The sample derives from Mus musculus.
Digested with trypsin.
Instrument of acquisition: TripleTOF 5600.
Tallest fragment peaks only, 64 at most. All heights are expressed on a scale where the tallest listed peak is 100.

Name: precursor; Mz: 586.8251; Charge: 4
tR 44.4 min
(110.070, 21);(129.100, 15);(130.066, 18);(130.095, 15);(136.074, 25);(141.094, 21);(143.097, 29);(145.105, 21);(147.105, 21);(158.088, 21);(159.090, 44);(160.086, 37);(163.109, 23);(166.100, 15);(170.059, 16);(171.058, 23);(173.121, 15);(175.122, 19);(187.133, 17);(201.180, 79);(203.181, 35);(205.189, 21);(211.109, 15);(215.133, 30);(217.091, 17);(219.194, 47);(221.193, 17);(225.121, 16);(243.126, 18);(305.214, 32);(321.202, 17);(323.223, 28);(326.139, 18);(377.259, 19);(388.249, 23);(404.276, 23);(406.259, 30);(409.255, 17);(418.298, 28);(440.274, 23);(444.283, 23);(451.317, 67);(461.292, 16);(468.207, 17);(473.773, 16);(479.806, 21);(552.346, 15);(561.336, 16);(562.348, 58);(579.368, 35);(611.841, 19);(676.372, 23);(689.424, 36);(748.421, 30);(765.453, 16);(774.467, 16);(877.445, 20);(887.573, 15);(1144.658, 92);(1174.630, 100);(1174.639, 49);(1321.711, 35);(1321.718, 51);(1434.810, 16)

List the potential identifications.
(itraq8)-RLEALAADFSSNWQK(itraq8)
Confidence in the match: 99%
Runners-up: none

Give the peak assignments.
* 451.317 = y1
* 579.368 = y2
* 765.453 = y3
* 774.467 = b4
* 887.573 = b5
* 444.283 = b5^2
* 479.806 = b6^2
* 1144.658 = b8
* 562.348 = y2-17
* 748.421 = y3-17
* 877.445 = y13-17^2
* 159.090 = immonium W
* 305.214 = intact tag

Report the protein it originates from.
SUN domain-containing protein 2 (Sun2, Q8BJS4), residues 300 to 314 (not unique: other genes encoding it, 1).

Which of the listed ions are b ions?
b4, b5, b6 and b8.